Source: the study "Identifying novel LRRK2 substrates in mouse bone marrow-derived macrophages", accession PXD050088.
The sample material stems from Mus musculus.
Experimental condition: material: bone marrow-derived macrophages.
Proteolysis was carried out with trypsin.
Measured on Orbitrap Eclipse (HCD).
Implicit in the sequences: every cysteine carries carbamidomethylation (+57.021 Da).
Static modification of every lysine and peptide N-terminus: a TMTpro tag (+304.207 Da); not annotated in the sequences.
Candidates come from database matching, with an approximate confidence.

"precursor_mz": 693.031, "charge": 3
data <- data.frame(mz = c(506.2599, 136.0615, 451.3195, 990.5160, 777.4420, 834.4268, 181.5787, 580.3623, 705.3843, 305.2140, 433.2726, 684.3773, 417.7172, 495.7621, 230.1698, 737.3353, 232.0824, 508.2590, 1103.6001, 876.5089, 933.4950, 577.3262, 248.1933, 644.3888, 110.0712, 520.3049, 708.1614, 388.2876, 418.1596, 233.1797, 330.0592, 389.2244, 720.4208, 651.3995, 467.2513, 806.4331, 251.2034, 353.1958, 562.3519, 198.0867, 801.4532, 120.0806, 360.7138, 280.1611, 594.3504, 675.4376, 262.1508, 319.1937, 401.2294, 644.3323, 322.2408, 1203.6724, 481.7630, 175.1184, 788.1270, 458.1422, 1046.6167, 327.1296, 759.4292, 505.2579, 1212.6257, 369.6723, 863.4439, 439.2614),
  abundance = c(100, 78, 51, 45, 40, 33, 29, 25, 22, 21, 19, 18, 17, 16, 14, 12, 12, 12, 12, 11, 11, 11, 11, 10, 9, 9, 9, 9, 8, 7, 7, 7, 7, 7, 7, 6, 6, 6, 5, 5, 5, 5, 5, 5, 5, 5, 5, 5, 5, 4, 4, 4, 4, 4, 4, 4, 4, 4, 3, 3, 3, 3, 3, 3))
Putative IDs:
* QSGQEVGLVGS(ph)AEK | 0.99
Mods: phosphorylation on S11
Molecular formula: C73[13C]14H148N19[15N]4O32P
Calculated mass: 2076.0749 Da
Backbone bonds with an ion: 11 of 13
Organism: Mus musculus
Measured neutral mass: 2076.071 Da
Stretches of unproven order: V9-S11
Fragment matches:
451.3195,y1
990.5160,b7
777.4420,y5-H3PO4
834.4268,b5
580.3623,y2
705.3843,b4
305.2140,tag ion
433.2726,b1
1103.6001,b8
876.5089,y6-H3PO4
933.4950,b6
577.3262,b3
520.3049,b2
389.2244,y5-H3PO4²⁺
720.4208,y4-H3PO4
651.3995,y3
806.4331,a5
562.3519,y2-H2O
360.7138,y4-H3PO4²⁺
1046.6167,y8-H3PO4